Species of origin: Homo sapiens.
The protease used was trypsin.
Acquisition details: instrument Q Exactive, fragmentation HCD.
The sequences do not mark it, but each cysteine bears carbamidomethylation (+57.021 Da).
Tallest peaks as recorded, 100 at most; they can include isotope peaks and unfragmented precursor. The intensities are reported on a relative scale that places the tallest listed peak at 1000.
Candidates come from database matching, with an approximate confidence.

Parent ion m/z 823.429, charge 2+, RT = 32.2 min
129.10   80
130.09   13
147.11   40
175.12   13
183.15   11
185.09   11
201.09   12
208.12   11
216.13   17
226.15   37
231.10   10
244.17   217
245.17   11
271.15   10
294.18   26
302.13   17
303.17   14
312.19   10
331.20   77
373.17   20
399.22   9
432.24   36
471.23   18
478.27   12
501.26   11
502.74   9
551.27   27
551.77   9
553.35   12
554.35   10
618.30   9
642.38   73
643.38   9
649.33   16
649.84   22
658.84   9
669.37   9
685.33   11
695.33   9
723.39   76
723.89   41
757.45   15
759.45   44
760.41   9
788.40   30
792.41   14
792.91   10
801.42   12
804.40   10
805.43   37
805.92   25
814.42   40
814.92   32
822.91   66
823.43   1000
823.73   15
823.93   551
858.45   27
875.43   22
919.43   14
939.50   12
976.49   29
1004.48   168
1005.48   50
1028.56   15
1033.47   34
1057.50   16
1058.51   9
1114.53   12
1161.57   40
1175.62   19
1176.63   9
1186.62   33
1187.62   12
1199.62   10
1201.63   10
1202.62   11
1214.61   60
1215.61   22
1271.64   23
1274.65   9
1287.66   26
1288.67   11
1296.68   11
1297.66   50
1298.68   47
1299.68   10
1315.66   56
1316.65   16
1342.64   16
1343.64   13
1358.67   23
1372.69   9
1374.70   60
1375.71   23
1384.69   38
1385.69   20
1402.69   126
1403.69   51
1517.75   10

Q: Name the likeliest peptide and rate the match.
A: AENRFGISEPLTSPK (prob. 0.99)

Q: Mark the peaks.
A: 129.10 = y_1-H2O; 130.09 = y_1-NH3; 147.11 = y_1; 185.09 = internal SP; 201.09 = b_2; 226.15 = y_2-H2O; 244.17 = y_2; 245.17 = y_2 13C; 271.15 = internal NR; 294.18 = internal PLT-H2O; 312.19 = internal PLT; 331.20 = y_3; 399.22 = internal PLTS; 432.24 = y_4; 471.23 = b_4; 502.74 = b_9²⁺; 551.27 = b_10²⁺; 551.77 = b_10²⁺ 13C; 618.30 = b_5; 642.38 = y_6; 643.38 = y_6 13C; 649.33 = b_12-H2O²⁺; 649.84 = b_12-H2O²⁺ 13C; 723.39 = y_13²⁺; 723.89 = y_13²⁺ 13C; 760.41 = a_7; 788.40 = b_7; 814.42 = precursor-H2O²⁺; 814.92 = precursor-H2O²⁺ 13C; 823.43 = precursor²⁺; 823.93 = precursor²⁺ 13C; 858.45 = y_8; 875.43 = b_8; 976.49 = a_9; 1004.48 = b_9; 1005.48 = b_9 13C; 1028.56 = y_10; 1175.62 = y_11; 1176.63 = y_11 13C; 1186.62 = a_11; 1187.62 = a_11 13C; 1214.61 = b_11; 1215.61 = b_11 13C; 1287.66 = a_12; 1288.67 = a_12 13C; 1315.66 = b_12; 1374.70 = a_13; 1375.71 = a_13 13C; 1384.69 = b_13-H2O; 1385.69 = b_13-H2O 13C; 1402.69 = b_13; 1403.69 = b_13 13C

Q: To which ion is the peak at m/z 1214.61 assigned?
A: mz=1214.61; ion=b_11; description=the first 11 residues (AENRFGISEPL), charge 1+

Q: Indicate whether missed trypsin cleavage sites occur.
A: Yes, 1: after R4.

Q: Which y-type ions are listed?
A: y1, y2, y3, y4, y6, y8, y10, y11 and y13.

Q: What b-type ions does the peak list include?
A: b2, b4, b5, b7, b8, b9, b10, b11, b12 and b13.